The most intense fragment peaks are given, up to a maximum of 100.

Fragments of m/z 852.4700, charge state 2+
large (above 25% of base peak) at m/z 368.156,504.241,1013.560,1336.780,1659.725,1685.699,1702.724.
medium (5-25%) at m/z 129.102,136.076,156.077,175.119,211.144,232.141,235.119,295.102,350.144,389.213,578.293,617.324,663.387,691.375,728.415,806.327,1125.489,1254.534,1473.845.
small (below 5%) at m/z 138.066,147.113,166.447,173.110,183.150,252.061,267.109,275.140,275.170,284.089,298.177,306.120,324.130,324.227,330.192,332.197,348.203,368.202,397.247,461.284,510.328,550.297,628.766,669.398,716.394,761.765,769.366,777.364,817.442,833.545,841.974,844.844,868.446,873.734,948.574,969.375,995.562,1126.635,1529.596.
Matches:
#1 TEHPLLPVTVIN(+0.98)GGQK (0.99)
PTMs: deamidation on N12; Precursor error: +0.0 ppm; Share of listed intensity explained: 51%; Protein: Gelsolin-like domain-containing protein (NEMVEDRAFT_v1g243391, A7S7K4); Residues: 343-358
Assigned peaks:
  129.10 y1-H2O
  147.11 y1
  183.15 int. PL-CO
  211.14 int. PL
  235.12 int. HP
  267.11 int. EH
  275.17 y2
  298.18 int. PVT
  324.23 int. PLL
  332.20 y3
  348.20 int. HPL
  350.14 b3-H2O
  368.16 b3
  389.21 y4
  397.25 int. PVTV
  461.28 int. HPLL
  504.24 y5
  510.33 int. PVTVI
  550.30 a5
  578.29 b5
  617.32 y6
  691.38 b6
  716.39 y7
  728.42 y14-H2O^2+
  817.44 y8
  995.56 y10-H2O
  1013.56 y10
  1126.64 y11
  1336.78 y13
  1473.85 y14

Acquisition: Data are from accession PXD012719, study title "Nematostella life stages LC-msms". Sample source (organism): Nematostella vectensis. The proteins were cleaved with trypsin. Acquisition instrument: Q Exactive. Processing: isotope clusters collapsed and converted to charge 1; other peaks left as measured.